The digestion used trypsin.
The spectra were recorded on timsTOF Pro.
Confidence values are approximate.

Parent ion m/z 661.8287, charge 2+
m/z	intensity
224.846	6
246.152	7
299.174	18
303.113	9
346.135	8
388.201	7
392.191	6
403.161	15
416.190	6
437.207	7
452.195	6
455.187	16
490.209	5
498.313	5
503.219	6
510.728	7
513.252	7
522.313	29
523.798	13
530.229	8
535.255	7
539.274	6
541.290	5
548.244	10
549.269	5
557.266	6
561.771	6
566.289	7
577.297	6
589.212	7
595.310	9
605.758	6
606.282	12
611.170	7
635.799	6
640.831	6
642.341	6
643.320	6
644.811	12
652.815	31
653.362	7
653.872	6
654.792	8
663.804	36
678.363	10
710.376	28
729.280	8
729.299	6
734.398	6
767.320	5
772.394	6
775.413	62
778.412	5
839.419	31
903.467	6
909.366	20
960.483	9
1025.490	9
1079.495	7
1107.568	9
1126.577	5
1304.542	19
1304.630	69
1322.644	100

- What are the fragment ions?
  246.15 y2 | 346.14 b3-NH3 | 403.16 b4-NH3 | 530.23 b5-H2O | 548.24 b5 | 652.82 precursor-H2O++ | 678.36 y6 | 775.41 y7 | 903.47 y8 | 960.48 y9 | 1107.57 y10 | 1322.64 precursor

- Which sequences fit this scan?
  QSFGQPTIMSAR
Match confidence: very high
Could also be: none close

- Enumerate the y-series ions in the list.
  y2, y6, y7, y8, y9 and y10.

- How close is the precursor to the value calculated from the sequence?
  By calculation the m/z is 661.8297, which means an error of -1.5 ppm.